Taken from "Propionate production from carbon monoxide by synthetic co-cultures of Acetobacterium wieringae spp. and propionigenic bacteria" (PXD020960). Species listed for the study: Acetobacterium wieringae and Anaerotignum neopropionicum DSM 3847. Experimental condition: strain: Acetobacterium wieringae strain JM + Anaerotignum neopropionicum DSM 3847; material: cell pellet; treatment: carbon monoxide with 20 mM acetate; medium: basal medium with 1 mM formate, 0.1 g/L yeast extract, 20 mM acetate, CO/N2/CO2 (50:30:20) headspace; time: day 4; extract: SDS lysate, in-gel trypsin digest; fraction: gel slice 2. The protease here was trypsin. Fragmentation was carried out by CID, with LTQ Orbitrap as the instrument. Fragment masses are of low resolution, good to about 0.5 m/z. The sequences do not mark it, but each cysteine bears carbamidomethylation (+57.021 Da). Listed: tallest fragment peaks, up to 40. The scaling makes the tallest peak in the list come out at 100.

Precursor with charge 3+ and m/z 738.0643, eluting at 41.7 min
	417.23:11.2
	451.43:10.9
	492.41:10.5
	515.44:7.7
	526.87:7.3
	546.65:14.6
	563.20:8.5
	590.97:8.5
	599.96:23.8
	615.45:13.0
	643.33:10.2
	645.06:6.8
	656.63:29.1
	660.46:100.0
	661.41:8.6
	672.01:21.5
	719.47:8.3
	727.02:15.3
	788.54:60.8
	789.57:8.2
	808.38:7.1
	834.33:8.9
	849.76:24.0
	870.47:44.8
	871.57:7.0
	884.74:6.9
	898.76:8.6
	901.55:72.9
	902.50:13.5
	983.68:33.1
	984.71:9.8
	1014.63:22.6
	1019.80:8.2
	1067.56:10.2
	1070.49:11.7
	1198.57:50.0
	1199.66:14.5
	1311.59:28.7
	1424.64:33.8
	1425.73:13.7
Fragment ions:
y3	417.23
y7++	451.43
b8++	492.41
b4	515.44
b9-H2O++	526.87
b10-H2O++	590.97
b10++	599.96
y10++	615.45
y5-NH3	643.33
b11++ or y16+++	656.63
y5	660.46
y5 iso1	661.41
y11++	672.01
y6	788.54
y6 iso1	789.57
b14++	834.33
y14++	849.76
b7	870.47
b7 iso1	871.57
y7-NH3	884.74
b15++	898.76
y7	901.55
y7 iso1	902.50
b8	983.68
b8 iso1	984.71
y8	1014.63
b17++	1019.80
b9	1070.49
b10	1198.57
b10 iso1	1199.66
b11	1311.59
b12	1424.64
b12 iso1	1425.73
Best hit: MNLRPEEISQIIKNEIER, 0.99
Mods: none
Chemical formula: C94H162N28O31S
Mass error: +1.3 ppm
Intensity explained: 91%
Bonds covered: 11 of 17
Protein match: ATP synthase subunit alpha (atpA_2, A0A1F2PFK5)
Protein's organism: Acetobacterium wieringae